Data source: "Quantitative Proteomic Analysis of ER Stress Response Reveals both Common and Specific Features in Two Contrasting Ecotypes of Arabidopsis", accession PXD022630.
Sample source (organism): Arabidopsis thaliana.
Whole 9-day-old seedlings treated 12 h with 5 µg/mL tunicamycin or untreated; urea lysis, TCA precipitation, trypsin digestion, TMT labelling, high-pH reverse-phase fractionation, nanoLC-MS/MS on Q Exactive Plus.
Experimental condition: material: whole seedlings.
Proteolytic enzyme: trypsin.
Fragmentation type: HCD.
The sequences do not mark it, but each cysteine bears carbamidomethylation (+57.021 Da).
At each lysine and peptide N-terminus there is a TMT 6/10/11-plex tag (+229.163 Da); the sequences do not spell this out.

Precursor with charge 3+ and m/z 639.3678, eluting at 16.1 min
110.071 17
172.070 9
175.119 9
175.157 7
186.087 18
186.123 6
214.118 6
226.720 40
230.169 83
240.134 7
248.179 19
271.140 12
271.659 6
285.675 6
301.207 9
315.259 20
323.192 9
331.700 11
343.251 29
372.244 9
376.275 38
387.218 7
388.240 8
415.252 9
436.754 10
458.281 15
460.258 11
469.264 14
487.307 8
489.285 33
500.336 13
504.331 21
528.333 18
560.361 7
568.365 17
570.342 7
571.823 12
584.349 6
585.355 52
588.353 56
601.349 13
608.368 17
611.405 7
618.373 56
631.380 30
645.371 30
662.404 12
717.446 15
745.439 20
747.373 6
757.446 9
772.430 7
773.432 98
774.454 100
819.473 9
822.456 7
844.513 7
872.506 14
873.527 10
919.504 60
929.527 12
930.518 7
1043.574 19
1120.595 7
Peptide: SATVGQVGNVGVNQK (confident)
Elemental formula: C76[13C]8H144N22[15N]2O26
Theoretical neutral mass: 1915.0893 Da
Error: -4.0 ppm
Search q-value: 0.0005
Annotated peaks:
- int(GN), 172.070
- int(GQ), 186.087
- int(NV-CO), 186.123
- int(NV), 214.118
- intact tag, 230.169
- int(VGN), 271.140
- y1, 376.275
- b2, 388.240
- y2-NH3, 487.307
- b3, 489.285
- y2, 504.331
- a4, 560.361
- b4-H2O, 570.342
- b4, 588.353
- y3-NH3, 601.349
- y3, 618.373
- b5, 645.371
- y4, 717.446
- a6, 745.439
- y5-NH3, 757.446
- b6, 773.432
- y5, 774.454
- a7, 844.513
- b7, 872.506
- y6, 873.527
- b8, 929.527
- b8 isotope, 930.518
- b9, 1043.574